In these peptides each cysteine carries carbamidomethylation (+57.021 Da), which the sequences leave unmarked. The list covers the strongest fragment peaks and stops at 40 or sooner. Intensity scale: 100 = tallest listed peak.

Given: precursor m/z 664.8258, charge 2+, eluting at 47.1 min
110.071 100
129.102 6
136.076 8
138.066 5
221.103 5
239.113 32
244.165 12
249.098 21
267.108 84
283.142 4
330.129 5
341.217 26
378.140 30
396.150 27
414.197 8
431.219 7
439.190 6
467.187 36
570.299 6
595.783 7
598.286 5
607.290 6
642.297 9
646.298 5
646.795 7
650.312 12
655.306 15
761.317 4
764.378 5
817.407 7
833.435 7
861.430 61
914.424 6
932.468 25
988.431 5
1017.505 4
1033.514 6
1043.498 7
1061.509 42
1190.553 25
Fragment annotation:
y2 +PK	244.17
y3 +P	341.22
b5	646.30
b6 +D	761.32
b8 +VQ	988.43
y1-H2O	129.10
Sequence: (ac)-MDTQKDVQPPK
Confidence: 90%
Modifications: acetylation on the N-terminus | Bond coverage: 4 of 10 | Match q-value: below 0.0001 | Source protein: DNA-directed RNA polymerases I, II, and III subunit RPABC4 (POLR2K, P53803) | Residues: 1-11 | Taxon: Homo sapiens | Residues whose order the peaks leave open: M1-K5, V7-Q8, P10-K11

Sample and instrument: The material is from Homo sapiens. The proteins underwent trypsin digestion. For these spectra the fragmentation method was HCD.